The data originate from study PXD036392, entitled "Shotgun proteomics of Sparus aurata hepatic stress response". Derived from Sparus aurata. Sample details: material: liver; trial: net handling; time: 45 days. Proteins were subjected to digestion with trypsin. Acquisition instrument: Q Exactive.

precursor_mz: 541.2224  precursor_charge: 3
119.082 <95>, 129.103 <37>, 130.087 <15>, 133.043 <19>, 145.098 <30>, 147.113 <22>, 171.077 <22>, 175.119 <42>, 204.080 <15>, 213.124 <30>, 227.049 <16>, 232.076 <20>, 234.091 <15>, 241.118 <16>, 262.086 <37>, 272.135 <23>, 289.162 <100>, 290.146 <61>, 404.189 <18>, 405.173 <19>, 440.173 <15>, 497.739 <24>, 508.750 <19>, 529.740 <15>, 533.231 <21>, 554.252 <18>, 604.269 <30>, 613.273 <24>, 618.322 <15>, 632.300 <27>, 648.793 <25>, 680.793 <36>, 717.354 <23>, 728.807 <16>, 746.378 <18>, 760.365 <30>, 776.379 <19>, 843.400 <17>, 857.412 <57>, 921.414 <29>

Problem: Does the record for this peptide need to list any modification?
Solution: Yes (carbamidomethylation on C2, carbamidomethylation on C4 and oxidation on M8).

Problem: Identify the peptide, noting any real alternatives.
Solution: TC[Carbamidomethyl]AC[Carbamidomethyl]AHGM[Oxidation]LAEDNR [secure, 99%]

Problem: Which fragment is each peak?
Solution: 133.043 (imm(C(cam))) | 175.119 (y1+) | 234.091 (a2+) | 262.086 (b2+) | 272.135 (y2-NH3+) | 289.162 (y2+) | 404.189 (y3+) | 440.173 (int AC[Carbamidomethyl]AH) | 497.739 (y9-CH4SO++) | 529.740 (y9++) | 533.231 (y4+) | 604.269 (y5+) | 648.793 (y12-CH4SO++) | 680.793 (y12++) | 717.354 (y6+) | 857.412 (y8-CH4SO+) | 921.414 (y8+)

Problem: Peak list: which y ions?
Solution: y1, y2, y3, y4, y5, y6, y8, y9 and y12.

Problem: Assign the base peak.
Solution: The peak at m/z 289.162 belongs to y2+, i.e. the last 2 residues (NR), charge 1+.

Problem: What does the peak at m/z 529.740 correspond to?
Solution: At m/z 529.740 the ion is y9++, which denotes the last 9 residues (HGMLAEDNR), charge 2+.

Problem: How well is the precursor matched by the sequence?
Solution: That is an error of +0.7 ppm, since the calculated m/z is 541.2220.